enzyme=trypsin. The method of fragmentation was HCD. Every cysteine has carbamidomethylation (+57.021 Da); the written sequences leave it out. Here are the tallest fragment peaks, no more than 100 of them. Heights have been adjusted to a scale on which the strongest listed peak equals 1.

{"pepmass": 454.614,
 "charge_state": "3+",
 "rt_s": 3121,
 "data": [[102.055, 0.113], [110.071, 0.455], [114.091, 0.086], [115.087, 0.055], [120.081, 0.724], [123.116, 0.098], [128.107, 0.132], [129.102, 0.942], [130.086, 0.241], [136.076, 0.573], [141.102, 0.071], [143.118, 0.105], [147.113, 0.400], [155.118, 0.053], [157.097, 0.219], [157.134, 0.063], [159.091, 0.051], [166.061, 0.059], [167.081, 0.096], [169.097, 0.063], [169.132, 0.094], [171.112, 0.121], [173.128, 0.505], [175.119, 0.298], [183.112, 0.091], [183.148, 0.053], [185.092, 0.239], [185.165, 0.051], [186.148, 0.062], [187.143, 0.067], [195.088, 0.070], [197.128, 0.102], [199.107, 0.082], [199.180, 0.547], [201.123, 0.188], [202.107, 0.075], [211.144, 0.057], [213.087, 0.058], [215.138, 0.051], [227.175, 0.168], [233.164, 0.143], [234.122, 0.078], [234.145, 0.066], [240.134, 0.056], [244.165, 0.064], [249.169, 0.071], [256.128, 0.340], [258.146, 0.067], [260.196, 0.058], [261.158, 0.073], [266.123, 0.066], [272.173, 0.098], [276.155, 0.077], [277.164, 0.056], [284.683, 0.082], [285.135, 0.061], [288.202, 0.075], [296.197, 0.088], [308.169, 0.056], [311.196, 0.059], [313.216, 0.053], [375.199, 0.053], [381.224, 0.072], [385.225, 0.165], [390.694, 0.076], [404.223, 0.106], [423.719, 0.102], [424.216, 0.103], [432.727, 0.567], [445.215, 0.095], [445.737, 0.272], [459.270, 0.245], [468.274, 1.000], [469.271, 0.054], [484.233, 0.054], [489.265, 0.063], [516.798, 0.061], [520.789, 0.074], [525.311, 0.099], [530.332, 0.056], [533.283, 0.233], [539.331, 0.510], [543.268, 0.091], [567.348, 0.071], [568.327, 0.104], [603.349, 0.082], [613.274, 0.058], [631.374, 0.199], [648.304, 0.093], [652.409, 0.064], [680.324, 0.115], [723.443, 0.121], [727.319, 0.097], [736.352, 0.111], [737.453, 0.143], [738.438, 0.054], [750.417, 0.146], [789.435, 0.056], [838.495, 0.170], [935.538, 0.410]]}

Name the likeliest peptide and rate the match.
1. LLSLPTSLRPHK: 99%

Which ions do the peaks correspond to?
147.113 is y1, 381.224 is y3, 838.495 is y7, 935.538 is y8, 468.274 is y8(2+), 568.327 is y10(2+), 227.175 is b2, 129.102 is y1-18, 130.086 is y1-17, 459.270 is y8-18(2+), 296.197 is b3-18, 199.180 is a2, 110.071 is immonium H